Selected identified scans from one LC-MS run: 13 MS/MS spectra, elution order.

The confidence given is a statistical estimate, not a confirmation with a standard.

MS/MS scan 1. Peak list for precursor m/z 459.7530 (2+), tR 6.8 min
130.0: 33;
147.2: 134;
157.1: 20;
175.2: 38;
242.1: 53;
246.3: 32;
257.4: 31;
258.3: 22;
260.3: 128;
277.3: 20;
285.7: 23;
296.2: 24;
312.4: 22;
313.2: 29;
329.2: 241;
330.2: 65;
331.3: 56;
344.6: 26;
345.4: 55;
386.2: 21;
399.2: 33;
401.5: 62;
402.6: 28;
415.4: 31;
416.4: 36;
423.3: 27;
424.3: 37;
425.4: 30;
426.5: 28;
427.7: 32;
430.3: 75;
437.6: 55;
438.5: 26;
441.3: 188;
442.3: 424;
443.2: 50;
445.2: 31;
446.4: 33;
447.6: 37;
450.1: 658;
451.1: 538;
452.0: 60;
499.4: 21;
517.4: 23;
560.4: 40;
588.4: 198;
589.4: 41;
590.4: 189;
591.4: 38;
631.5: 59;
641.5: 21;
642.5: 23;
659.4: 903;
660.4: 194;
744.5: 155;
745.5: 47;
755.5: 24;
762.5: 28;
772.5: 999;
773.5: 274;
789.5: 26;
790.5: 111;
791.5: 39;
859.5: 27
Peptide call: RGDTSAALK
Assignment confidence: almost certain, 99%
Other possibilities: none
Molecular formula: C37H67N13O14; Calculated monoisotopic mass: 917.4930 Da; Order not shown by the fragments: G2-D3
Peak annotations:
147.2,y1
260.3,y2
329.2,b3
331.3,y3
430.3,b4
499.4,b5-H2O
517.4,b5
588.4,b6
589.4,b6 M+1
590.4,y6
591.4,y6 M+1
659.4,b7
660.4,b7 M+1
744.5,y8-H2O or a8
755.5,b8-NH3
762.5,y8
772.5,b8
773.5,b8 M+1

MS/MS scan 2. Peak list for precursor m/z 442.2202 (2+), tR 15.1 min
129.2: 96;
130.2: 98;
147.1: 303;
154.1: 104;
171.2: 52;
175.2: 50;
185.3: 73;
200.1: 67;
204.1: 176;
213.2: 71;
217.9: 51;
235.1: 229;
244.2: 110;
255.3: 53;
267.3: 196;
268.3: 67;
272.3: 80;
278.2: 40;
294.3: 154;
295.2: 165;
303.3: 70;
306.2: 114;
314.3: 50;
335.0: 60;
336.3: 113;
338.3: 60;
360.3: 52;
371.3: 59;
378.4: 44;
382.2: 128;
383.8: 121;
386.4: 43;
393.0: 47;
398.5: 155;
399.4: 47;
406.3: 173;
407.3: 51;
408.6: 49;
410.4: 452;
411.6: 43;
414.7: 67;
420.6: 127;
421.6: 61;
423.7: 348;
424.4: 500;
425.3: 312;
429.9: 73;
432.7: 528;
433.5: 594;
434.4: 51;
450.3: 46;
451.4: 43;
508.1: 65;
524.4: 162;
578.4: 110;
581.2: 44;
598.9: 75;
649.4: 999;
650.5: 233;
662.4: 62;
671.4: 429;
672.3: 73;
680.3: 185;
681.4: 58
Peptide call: SM(+15.99)AQFVGK
Assignment confidence: almost certain, 99%
Other possibilities: none
Molecular formula: C38H62N10O12S; Calculated monoisotopic mass: 882.4269 Da; Order not shown by the fragments: S1-M2
Peak annotations:
129.2,y1-H2O
130.2,y1-NH3
147.1,y1
204.1,y2
235.1,b2
278.2,a3
303.3,y3
306.2,b3
433.5,prec-H2O++
450.3,y4
578.4,y5
581.2,b5
649.4,y6
650.5,y6 M+1
662.4,b6-H2O
680.3,b6
681.4,b6 M+1

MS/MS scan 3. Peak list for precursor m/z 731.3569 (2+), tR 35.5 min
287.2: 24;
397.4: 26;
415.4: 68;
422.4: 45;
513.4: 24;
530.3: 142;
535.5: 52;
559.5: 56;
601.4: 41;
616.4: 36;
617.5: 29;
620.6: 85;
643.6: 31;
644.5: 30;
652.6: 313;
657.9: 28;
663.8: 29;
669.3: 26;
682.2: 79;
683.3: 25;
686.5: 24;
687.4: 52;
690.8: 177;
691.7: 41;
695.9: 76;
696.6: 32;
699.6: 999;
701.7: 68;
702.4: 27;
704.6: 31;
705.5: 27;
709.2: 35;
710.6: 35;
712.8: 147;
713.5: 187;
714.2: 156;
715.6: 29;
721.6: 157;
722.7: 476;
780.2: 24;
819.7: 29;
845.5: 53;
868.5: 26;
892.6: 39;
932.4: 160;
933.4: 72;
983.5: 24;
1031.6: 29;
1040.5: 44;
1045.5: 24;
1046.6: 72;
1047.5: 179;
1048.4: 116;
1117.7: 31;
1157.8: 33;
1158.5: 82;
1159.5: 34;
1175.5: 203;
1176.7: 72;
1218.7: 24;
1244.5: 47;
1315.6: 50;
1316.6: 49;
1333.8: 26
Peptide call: ASKQDSYM(+15.99)LGFAK
Assignment confidence: almost certain, 99%
Other possibilities: none
Molecular formula: C64H100N16O21S; Calculated monoisotopic mass: 1460.6970 Da; Order not shown by the fragments: G10-F11
Peak annotations:
287.2,b3
397.4,b4-H2O
422.4,y4
513.4,b5-NH3
530.3,b5
535.5,y5
652.6,y11++
695.9,y12++
722.7,prec-H2O++
780.2,b7
845.5,y7
932.4,y8
933.4,y8 M+1
1040.5,b9
1047.5,y9
1048.4,y9 M+1
1158.5,y10-NH3
1159.5,y10-NH3 M+1
1175.5,y10
1176.7,y10 M+1
1244.5,b11
1315.6,b12
1316.6,b12 M+1

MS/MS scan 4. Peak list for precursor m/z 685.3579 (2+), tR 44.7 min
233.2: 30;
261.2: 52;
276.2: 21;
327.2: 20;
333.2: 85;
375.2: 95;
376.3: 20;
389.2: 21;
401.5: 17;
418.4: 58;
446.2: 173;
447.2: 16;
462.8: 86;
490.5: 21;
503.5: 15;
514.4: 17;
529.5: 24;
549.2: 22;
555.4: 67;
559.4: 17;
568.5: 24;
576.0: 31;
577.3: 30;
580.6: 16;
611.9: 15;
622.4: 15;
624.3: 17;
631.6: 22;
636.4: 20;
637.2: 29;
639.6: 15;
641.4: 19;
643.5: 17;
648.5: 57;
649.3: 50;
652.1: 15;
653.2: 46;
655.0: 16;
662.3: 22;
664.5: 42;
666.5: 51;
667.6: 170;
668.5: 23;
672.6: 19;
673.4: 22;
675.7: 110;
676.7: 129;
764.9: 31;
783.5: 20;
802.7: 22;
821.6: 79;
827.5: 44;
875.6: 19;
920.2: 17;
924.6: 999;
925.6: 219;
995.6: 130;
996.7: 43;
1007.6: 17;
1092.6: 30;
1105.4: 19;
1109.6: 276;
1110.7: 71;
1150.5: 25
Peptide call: FINAPYSSTITR
Assignment confidence: almost certain, 99%
Other possibilities: none
Molecular formula: C62H96N16O19; Calculated monoisotopic mass: 1368.7038 Da; Order not shown by the fragments: F1-I2, S8-T9, T11-R12
Peak annotations:
233.2,a2
261.2,b2
276.2,y2
375.2,b3
376.3,b3 M+1
389.2,y3
418.4,a4
446.2,b4
447.2,b4 M+1
462.8,y8++
555.4,y10++
577.3,y5
664.5,y6
676.7,prec-H2O++
827.5,y7
924.6,y8
925.6,y8 M+1
995.6,y9
996.7,y9 M+1
1092.6,y10-NH3
1109.6,y10
1110.7,y10 M+1

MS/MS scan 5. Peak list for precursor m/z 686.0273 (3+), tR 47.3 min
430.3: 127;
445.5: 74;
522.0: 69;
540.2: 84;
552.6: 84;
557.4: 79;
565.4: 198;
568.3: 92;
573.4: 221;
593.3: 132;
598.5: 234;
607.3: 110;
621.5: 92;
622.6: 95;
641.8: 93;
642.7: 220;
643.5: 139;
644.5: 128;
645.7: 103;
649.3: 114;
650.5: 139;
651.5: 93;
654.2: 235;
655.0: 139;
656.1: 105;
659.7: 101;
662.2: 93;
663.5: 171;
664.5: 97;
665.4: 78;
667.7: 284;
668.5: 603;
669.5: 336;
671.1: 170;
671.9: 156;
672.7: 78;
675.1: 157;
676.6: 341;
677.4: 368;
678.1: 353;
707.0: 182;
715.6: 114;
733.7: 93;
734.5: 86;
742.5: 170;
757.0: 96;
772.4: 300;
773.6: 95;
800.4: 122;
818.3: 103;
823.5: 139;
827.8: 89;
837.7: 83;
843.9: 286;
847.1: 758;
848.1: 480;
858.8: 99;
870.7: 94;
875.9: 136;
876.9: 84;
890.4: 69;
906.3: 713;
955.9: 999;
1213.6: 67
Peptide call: LVQGAASDQETLAGAAQQAVK
Assignment confidence: highly likely, 90%
Other possibilities: none
Molecular formula: C86H146N26O32; Calculated monoisotopic mass: 2055.0596 Da; Order not shown by the fragments: L1-Q3, G4-A6, S7-L12, G14-A16, Q18-A19
Peak annotations:
445.5,y4
540.2,b6
573.4,y5
715.6,y7 or y14++
733.7,b16-H2O++
742.5,b8 or b16++
772.4,y8
773.6,y8 M+1
858.8,y18++
870.7,b18++ or b9
906.3,b19++
955.9,b20++
1213.6,b12

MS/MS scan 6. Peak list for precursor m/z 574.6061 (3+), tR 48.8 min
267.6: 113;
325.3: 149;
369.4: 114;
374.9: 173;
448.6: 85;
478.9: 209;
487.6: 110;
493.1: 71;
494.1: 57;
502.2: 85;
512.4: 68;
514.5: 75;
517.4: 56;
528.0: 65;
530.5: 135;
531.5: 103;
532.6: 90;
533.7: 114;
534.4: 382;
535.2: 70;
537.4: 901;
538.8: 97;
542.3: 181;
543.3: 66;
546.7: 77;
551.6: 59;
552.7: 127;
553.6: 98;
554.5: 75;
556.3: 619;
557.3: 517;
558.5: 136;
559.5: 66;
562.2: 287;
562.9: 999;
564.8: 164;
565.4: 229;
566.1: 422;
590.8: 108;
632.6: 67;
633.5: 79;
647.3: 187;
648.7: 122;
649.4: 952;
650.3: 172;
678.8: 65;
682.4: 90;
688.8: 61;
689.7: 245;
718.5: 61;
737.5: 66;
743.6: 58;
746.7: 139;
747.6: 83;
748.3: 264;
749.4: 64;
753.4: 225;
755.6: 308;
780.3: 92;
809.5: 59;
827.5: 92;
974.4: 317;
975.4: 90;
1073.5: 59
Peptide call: VIEEAPSTFVDPDM(+15.99)R
Assignment confidence: highly likely, 90%
Other possibilities: none
Molecular formula: C74H116N18O27S; Calculated monoisotopic mass: 1720.7978 Da; Order not shown by the fragments: V1-I2, E3-A5, P6-T8, P12-R15
Peak annotations:
267.6,y4++
374.9,y6++
448.6,y7++
478.9,b9-H2O++
487.6,b9++
534.4,y4
535.2,y4 M+1
537.4,b10++
542.3,b5 or y9++
590.8,y10++
649.4,y5
650.3,y5 M+1
748.3,y6
749.4,y6 M+1
755.6,y13++
809.5,b8-H2O
827.5,b8
974.4,b9
975.4,b9 M+1
1073.5,b10

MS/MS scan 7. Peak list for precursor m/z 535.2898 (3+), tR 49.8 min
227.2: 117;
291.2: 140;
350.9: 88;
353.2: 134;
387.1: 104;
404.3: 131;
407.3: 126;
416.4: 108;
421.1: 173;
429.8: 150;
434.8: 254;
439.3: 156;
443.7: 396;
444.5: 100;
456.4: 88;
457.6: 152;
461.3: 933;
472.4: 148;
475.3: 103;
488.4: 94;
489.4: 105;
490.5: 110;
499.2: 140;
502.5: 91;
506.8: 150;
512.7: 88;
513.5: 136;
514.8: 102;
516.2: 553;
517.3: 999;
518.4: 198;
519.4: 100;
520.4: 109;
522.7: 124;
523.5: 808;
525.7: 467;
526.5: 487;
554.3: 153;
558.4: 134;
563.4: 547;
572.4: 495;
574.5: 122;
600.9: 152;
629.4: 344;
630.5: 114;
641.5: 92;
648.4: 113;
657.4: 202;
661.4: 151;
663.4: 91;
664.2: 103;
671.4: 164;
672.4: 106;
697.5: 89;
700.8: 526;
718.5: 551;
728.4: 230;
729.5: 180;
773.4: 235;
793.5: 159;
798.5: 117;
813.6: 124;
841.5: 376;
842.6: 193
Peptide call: ALKDDETLGSLGLSGK
Assignment confidence: almost certain, 99%
Other possibilities: none
Molecular formula: C68H118N18O26; Calculated monoisotopic mass: 1602.8465 Da; Order not shown by the fragments: A1-T7, G15-K16
Peak annotations:
291.2,y3
404.3,y4
416.4,y9++
443.7,b8++
461.3,y5
472.4,b9++
516.2,b10++
563.4,b11-H2O++
572.4,b11++
574.5,y6
600.9,b12++
657.4,b13++
661.4,y7
700.8,b14++
718.5,y8
773.4,b7

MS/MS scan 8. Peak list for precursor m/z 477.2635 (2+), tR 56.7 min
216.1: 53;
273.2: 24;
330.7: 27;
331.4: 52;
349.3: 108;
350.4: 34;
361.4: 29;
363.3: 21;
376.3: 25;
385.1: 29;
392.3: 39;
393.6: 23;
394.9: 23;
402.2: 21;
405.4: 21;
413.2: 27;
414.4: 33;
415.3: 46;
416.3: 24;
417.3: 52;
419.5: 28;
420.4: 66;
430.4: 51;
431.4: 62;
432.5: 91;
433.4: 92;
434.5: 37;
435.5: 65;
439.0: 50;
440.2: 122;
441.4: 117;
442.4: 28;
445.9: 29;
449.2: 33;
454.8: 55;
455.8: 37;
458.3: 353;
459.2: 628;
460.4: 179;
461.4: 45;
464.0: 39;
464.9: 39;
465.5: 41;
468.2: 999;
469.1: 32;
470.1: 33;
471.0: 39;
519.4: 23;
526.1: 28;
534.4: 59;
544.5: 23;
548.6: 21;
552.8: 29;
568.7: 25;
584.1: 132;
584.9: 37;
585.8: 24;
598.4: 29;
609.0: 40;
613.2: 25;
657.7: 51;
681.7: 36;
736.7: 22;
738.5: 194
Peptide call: NTGFVFLR
Assignment confidence: highly likely, 90%
Other possibilities: none
Molecular formula: C45H68N12O11; Calculated monoisotopic mass: 952.5131 Da; Order not shown by the fragments: N1-T2, F6-R8
Peak annotations:
273.2,b3
402.2,b4-H2O
435.5,y3
468.2,prec-H2O++
519.4,b5
534.4,y4
738.5,y6

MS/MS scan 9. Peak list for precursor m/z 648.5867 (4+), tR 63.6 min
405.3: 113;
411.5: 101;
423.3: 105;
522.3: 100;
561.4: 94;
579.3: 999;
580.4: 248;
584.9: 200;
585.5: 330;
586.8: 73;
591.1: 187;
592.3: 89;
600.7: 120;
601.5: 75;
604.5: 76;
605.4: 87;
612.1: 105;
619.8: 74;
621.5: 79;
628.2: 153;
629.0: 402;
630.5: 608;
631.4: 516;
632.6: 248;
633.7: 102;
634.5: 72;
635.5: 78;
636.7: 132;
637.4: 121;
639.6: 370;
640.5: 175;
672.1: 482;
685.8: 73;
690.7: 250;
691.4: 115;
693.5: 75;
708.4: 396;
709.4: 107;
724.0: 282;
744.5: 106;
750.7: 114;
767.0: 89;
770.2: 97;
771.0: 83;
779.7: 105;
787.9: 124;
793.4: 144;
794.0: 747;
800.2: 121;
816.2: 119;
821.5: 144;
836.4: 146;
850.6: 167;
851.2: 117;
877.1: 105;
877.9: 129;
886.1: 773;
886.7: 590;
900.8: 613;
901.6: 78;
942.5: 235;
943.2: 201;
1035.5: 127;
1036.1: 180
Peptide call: NVPELKFEDKAVEVTALEGVEM(+15.99)K
Assignment confidence: almost certain, 99%
Other possibilities: none
Molecular formula: C114H187N27O39S; Calculated monoisotopic mass: 2590.3200 Da; Order not shown by the fragments: N1-V12, E21-K23
Peak annotations:
423.3,y3
522.3,y4
579.3,y5
580.4,y5 M+1
629.0,b17+++
685.8,b12++
708.4,y6
709.4,y6 M+1
750.7,b13++
800.2,b14++
821.5,y7
850.6,b15++
886.1,b16++
942.5,b17++
1035.5,b19++

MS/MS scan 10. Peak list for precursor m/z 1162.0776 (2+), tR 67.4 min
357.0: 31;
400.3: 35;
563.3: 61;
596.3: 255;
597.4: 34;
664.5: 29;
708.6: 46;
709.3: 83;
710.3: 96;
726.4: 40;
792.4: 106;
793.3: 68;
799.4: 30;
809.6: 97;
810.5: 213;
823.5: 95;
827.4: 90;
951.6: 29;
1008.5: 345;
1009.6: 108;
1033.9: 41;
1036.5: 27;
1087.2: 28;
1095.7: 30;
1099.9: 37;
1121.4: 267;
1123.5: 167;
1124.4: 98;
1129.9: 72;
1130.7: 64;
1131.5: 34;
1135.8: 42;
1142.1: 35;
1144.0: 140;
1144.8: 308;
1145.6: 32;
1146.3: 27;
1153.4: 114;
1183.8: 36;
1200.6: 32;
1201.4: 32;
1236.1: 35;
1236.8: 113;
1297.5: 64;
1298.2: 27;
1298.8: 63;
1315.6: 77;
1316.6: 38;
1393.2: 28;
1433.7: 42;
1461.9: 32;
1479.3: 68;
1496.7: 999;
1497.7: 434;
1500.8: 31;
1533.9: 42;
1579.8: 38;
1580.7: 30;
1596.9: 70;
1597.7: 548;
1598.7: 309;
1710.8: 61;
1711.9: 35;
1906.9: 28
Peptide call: QQLNEITPYLDGQLM(+15.99)YGPAR
Assignment confidence: almost certain, 99%
Other possibilities: none
Molecular formula: C102H159N27O33S; Calculated monoisotopic mass: 2322.1314 Da; Order not shown by the fragments: Q1-E5, P8-Y9, G17-R20
Peak annotations:
400.3,y4
563.3,y5
596.3,b5-NH3
597.4,b5-NH3 M+1
709.3,b6-NH3
710.3,y6
726.4,b6
810.5,b7-NH3
823.5,y7
827.4,b7
951.6,y8
1008.5,y9
1009.6,y9 M+1
1123.5,y10
1124.4,y10 M+1
1153.4,prec-H2O++
1200.6,b10
1236.8,y11
1297.5,b11-H2O
1315.6,b11
1316.6,b11 M+1
1496.7,y13
1497.7,y13 M+1
1500.8,b13
1579.8,y14-H2O
1596.9,b14-NH3
1597.7,y14
1598.7,y14 M+1
1710.8,y15
1711.9,y15 M+1
1906.9,b16-NH3

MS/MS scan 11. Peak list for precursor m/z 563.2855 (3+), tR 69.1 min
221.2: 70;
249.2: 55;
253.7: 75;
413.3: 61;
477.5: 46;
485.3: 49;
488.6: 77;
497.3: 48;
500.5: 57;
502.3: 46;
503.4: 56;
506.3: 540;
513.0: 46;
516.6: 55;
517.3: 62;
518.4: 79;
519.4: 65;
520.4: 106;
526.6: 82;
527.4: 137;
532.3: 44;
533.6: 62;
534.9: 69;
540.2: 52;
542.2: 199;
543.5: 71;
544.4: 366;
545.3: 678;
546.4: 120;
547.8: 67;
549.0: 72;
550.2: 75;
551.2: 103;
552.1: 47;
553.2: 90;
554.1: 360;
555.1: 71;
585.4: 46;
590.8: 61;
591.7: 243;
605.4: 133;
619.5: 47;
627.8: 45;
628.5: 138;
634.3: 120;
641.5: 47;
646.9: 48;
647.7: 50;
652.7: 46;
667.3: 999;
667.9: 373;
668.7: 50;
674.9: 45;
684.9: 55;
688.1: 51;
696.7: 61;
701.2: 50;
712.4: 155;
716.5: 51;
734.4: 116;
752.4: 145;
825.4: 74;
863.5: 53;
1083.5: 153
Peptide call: AIEDLGLLEEVPM(+15.99)DK
Assignment confidence: almost certain, 99%
Other possibilities: none
Molecular formula: C73H122N16O27S; Calculated monoisotopic mass: 1686.8386 Da; Order not shown by the fragments: A1-I2, E3-G6, P12-K15
Peak annotations:
413.3,b8++
506.3,y4
542.2,b5 or b10++
545.3,y9++
591.7,b11++
605.4,y5
712.4,b7
734.4,y6
752.4,y13++
825.4,b8
863.5,y7
1083.5,b10

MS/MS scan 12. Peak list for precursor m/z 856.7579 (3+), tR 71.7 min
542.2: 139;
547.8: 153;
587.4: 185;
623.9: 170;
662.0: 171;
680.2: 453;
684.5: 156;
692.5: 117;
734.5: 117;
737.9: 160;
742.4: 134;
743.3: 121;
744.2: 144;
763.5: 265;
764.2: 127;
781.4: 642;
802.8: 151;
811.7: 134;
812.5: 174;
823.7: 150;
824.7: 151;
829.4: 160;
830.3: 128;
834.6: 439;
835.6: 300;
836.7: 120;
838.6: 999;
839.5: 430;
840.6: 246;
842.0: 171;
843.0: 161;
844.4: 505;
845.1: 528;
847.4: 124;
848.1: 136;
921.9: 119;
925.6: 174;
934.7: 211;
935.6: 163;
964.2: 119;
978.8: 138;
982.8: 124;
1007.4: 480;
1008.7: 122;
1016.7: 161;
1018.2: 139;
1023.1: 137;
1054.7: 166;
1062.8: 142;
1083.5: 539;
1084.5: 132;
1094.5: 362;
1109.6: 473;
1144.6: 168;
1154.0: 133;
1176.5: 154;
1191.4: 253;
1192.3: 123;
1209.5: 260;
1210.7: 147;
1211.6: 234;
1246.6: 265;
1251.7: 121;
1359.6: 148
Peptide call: VYGPGLNPEGVYLDSPTEFTVDAK
Assignment confidence: highly likely, 90%
Other possibilities: none
Molecular formula: C117H174N26O39; Calculated monoisotopic mass: 2567.2431 Da; Order not shown by the fragments: V1-Y2, G3-N7, P8-V11, P16-D22
Peak annotations:
623.9,b12++
662.0,y12++
680.2,y6 or b13++
737.9,b14++
781.4,b15++
934.7,y17++
1007.4,y9
1083.5,b11
1084.5,b11 M+1
1094.5,y10
1109.6,b21-H2O++
1154.0,y22++
1176.5,b22++
1209.5,y11
1210.7,y11 M+1
1211.6,b23++
1246.6,b12
1359.6,b13

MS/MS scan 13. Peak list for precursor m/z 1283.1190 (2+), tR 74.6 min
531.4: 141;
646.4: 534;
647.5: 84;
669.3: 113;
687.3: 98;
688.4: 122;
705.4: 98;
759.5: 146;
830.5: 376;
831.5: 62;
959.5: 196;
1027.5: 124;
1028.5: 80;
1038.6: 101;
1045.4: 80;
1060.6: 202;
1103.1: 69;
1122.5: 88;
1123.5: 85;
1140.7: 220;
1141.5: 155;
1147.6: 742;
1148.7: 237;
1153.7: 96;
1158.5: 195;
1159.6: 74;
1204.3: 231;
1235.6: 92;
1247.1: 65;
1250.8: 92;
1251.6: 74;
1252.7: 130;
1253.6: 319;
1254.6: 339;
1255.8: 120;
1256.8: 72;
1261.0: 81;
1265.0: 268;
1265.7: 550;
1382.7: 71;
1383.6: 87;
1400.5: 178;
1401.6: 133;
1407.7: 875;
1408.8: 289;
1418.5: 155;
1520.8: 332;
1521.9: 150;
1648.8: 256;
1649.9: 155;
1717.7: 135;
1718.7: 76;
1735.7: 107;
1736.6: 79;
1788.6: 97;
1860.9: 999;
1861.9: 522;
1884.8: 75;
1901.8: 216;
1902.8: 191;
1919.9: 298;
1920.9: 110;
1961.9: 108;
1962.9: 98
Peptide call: SATTENTPDGAIIFSTEAIDQDLR
Assignment confidence: almost certain, 99%
Other possibilities: none
Molecular formula: C108H173N29O43; Calculated monoisotopic mass: 2564.2242 Da; Order not shown by the fragments: S1-A2, P8-D9, G10-A11, I13-F14, Q21-R24
Peak annotations:
531.4,y4
646.4,y5
647.5,y5 M+1
687.3,b7-H2O
688.4,b7-NH3
705.4,b7
759.5,y6
830.5,y7
831.5,y7 M+1
959.5,y8
1027.5,b11-H2O
1038.6,y19++
1045.4,b11
1060.6,y9
1103.1,y20++
1147.6,y10
1148.7,y10 M+1
1153.7,y21++
1158.5,b12
1159.6,b12 M+1
1204.3,y22++
1253.6,b13-H2O
1254.6,b13-NH3
1407.7,y12
1408.8,y12 M+1
1520.8,y13
1521.9,y13 M+1
1648.8,y15
1649.9,y15 M+1
1717.7,b17-H2O
1735.7,b17
1736.6,b17 M+1
1860.9,y17
1861.9,y17 M+1
1919.9,b19
1920.9,b19 M+1
1961.9,y18
1962.9,y18 M+1

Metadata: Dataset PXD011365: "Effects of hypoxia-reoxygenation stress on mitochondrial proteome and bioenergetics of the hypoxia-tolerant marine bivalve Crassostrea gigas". Taxon: Magallana gigas. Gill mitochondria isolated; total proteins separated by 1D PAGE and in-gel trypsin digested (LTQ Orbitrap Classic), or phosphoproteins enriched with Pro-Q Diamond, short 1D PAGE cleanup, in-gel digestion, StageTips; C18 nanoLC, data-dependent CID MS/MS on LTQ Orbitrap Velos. Protease used: trypsin. Precursors were fragmented using CID. Fragment masses are of low resolution, good to about 0.5 m/z.